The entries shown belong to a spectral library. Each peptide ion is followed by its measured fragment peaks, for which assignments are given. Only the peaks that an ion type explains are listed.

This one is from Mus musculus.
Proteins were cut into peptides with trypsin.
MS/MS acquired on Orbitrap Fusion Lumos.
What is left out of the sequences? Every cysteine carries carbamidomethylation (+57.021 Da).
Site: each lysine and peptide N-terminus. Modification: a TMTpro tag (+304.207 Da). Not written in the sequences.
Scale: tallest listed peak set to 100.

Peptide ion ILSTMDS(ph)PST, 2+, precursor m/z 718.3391
- 157.097 : 14% (int PS-CO)
- 167.081 : 28% (int PS-H2O)
- 185.092 : 21% (int PS)
- 304.150 : 15% (y_3+)
- 305.214 : 39% (whole tag)
- 373.171 : 15% (y_4-H3PO4+)
- 390.303 : 33% (a_1+)
- 418.298 : 100% (b_1+)
- 488.198 : 25% (y_5-H3PO4+)
- 531.382 : 62% (b_2+)
- 600.403 : 26% (b_3-H2O+)
- 618.414 : 49% (b_3+)
- 701.451 : 65% (b_4-H2O+)
- 822.507 : 16% (a_5+)
- 832.491 : 28% (b_5-H2O+)
- 850.501 : 57% (b_5+)
- 965.528 : 21% (b_6+)
- 1034.549 : 51% (b_7-H3PO4+)
Probability correct: 98%

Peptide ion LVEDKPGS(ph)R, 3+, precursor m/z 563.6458
- 175.118 : 11% (y_1+)
- 305.214 : 21% (whole tag)
- 390.303 : 5% (a_1+)
- 398.214 : 24% (y_4-H3PO4+)
- 418.298 : 18% (b_1+)
- 473.275 : 11% (y_6-H3PO4++)
- 517.366 : 10% (b_2+)
- 587.330 : 5% (y_8-H3PO4++)
- 646.408 : 7% (b_3+)
- 761.435 : 55% (b_4+)
- 830.515 : 100% (y_5-H3PO4+)
- 1074.586 : 6% (y_7-H3PO4+)
- 1165.741 : 7% (a_5+)
- 1173.651 : 7% (y_8-H3PO4+)
- 1193.737 : 32% (b_5+)
Probability correct: 99%